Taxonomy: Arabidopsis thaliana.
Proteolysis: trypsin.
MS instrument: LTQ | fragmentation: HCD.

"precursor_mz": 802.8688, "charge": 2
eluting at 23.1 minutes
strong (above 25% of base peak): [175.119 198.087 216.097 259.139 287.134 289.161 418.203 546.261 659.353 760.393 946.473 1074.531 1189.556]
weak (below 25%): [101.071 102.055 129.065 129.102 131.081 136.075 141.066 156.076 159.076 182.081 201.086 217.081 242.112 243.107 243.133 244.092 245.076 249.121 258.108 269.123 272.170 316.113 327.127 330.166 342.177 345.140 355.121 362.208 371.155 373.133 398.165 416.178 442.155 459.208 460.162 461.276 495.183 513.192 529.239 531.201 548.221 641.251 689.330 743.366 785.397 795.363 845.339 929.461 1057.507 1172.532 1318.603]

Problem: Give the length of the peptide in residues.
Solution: The peptide is 14 residues long.

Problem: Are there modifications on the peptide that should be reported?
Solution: No, none to report.

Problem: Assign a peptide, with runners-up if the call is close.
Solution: ASGAEDQWTLQENR
Estimated confidence: confident, 99%

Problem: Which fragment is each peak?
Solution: y1 175.119; y2 289.161; y3 418.203; y4 546.261; y6 760.393; y7 946.473; y8 1074.531; y9 1189.556; y10 1318.603; b2 159.076; b3 216.097; b4 287.134; b5 416.178; b6 531.201; b8 845.339; y4-NH3 529.239; y6-NH3 743.366; y8-NH3 1057.507; y9-NH3 1172.532; b2-H2O 141.066; b3-H2O 198.087; b4-H2O 269.123; b5-H2O 398.165; b6-H2O 513.192; b7-H2O 641.251; a2 131.081; a4 259.139; internal-GA 129.065; internal-AE 201.086; internal-ED-CO 217.081; internal-DQ 244.092; internal-ED 245.076; internal-QE 258.108; internal-AED 316.113; internal-SGAE 345.140; internal-EDQ-H2O 355.121; internal-EDQ 373.133; imm(Q) 101.071; imm(E) 102.055

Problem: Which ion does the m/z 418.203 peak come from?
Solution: Assignment for m/z 418.203: y3, i.e. the last 3 residues (ENR), charge 1+.

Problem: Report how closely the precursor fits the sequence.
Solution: theoretical_mz=802.8686; error=+0.2 ppm.

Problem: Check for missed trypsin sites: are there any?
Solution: Missed cleavages: none.

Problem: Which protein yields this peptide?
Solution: Glycolate oxidase 1 (GLO1, Q9LRR9), residues 26 to 39 (not unique: other genes encoding it, 8).